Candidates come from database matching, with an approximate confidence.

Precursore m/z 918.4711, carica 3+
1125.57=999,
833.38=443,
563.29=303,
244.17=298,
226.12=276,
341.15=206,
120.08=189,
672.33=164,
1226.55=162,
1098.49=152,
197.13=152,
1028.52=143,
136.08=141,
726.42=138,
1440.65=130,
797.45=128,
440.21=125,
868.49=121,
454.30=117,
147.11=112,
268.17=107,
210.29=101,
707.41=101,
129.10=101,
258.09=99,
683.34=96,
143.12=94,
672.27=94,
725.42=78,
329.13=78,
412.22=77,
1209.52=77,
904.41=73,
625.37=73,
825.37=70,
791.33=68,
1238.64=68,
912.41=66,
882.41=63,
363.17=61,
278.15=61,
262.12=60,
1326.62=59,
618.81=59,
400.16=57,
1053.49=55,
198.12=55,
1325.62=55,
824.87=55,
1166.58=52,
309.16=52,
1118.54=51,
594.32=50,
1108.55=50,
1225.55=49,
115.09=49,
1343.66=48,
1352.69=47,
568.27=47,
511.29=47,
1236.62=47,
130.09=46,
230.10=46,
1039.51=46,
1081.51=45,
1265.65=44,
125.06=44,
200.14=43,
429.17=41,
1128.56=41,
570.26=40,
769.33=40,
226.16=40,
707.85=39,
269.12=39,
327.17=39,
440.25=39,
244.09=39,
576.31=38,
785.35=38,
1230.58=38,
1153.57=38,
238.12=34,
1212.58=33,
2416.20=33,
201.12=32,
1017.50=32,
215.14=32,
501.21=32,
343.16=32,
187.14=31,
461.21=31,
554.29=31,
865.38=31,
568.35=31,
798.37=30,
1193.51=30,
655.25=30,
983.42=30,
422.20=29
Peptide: LTAPQTINEGQTFNLPC(+57.02)AATGNPLPK
Confidence: 99%
Modified residues: carbamidomethylation on C17 | Intensity explained: 54% | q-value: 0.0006 | Observed mass: 2752.391 Da | Order not fixed by the main ion series: L1-T2, A3-Q5, T6-I7, N8-F13, N14-L15, P23-L24
Identified fragments: 120.08 [imm. F], 129.10 [y1-H2O], 130.09 [y1-NH3], 147.11 [y1], 187.14 [a2], 197.13 [b2-H2O], 198.12 [PQ-CO internal], 215.14 [b2], 226.12 [PQ internal], 226.16 [y2-H2O], 230.10 [PC(+57.02)-CO internal], 244.09 [NE internal], 244.17 [y2], 258.09 [PC(+57.02) internal], 262.12 [FN internal], 268.17 [b3-H2O], 269.12 [GNP internal], 309.16 [PQT-H2O internal], 327.17 [PQT internal], 329.13 [PC(+57.02)A internal], 363.17 [TFN internal], 400.16 [PC(+57.02)AA internal], 429.17 [NEGQ internal], 440.25 [PQTI internal], 454.30 [y4], 501.21 [PC(+57.02)AAT internal], 511.29 [b5], 554.29 [PQTIN internal], 563.29 [y11 2+], 568.35 [y5], 594.32 [b6-H2O], 625.37 [y6], 683.34 [PQTINE internal], 707.41 [b7-H2O], 725.42 [b7], 726.42 [y7], 797.45 [y8], 868.49 [y9], 1028.52 [y10], 1108.55 [y11-NH3], 1125.57 [y11], 1236.62 [b12-H2O], 1352.69 [y13]

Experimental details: The sample derives from Actinia fragacea. Experimental condition: extract: SDT buffer protein extract, trypsin digest. The proteins were cleaved with trypsin. The peptide ions were fragmented by HCD; the mass spectrometer was Q Exactive HF.